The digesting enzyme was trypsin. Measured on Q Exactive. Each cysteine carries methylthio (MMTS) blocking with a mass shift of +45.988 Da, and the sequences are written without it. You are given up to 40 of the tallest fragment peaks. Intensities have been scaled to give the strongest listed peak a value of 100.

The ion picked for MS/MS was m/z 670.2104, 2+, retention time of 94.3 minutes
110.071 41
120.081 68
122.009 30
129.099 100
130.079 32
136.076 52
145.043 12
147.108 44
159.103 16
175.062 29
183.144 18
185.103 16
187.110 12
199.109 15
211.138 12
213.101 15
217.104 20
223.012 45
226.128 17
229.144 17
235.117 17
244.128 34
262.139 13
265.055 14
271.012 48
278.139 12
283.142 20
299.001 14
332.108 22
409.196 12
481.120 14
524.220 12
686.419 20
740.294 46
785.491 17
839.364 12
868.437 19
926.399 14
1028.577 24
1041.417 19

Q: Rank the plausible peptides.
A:
- CCDSVSEDCIK, probability 99%

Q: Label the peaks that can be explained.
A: y3 at 409.20, y4 at 524.22, y6 at 740.29, y7 at 839.36, y8 at 926.40, y9 at 1041.42, b2 at 299.00, a1 at 122.01, int SED at 332.11